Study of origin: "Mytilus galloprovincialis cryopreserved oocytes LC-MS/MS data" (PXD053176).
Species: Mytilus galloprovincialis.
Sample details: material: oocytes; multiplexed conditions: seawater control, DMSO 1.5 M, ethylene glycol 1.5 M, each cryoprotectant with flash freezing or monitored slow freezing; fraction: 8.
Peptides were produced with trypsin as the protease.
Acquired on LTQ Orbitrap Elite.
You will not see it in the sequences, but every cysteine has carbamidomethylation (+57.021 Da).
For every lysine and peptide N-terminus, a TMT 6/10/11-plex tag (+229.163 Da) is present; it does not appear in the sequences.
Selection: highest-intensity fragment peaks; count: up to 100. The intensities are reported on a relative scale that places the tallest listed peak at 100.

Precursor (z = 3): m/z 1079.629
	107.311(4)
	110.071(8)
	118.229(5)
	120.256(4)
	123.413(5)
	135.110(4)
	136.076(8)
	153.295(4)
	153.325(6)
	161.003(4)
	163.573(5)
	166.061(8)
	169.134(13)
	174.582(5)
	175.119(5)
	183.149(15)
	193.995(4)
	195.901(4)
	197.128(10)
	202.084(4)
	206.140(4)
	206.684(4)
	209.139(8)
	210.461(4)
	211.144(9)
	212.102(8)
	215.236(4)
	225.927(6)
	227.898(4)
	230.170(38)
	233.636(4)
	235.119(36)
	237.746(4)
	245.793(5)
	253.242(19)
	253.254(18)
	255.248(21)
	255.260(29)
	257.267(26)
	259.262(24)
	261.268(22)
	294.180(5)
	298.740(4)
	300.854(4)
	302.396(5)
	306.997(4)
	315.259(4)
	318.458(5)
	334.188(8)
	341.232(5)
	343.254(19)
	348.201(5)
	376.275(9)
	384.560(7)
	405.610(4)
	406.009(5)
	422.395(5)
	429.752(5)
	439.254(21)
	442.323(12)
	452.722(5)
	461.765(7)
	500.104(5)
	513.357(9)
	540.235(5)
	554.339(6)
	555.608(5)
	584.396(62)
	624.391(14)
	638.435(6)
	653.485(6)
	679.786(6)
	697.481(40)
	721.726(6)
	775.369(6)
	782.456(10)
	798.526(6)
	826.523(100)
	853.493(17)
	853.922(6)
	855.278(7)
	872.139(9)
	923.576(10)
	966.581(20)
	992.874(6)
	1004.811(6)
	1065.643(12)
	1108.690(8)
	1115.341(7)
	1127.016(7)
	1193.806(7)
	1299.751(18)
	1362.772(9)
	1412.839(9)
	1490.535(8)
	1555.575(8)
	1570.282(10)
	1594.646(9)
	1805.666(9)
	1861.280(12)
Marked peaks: {"y1": 376.275, "y3": 624.391, "y5": 782.456, "y6": 853.493, "y7": 966.581, "y8": 1065.643, "y10": 1299.751, "y11": 1412.839, "y23++": 1362.772, "b1": 343.254, "b2": 442.323, "b3": 513.357, "b4": 584.396, "b5": 697.481, "b6": 826.523, "b7": 923.576, "a1": 315.259, "a6": 798.526, "int PHV": 334.188, "int LPH": 348.201, "int PLLD": 439.254, "Imm-H": 110.071, "Imm-Y": 136.076, "whole tag": 230.170}
First choice: IVAAIEPLLDSNPVYLPHVLASATFK
Assignment confidence: 99%
PTMs: only the fixed ones
Bond coverage: 15 of 25
Protein: Pyridine nucleotide-disulfide oxidoreductase domain-containing protein 2 (MGAL_10B050469, A0A8B6HIQ6)
Protein positions: 173-198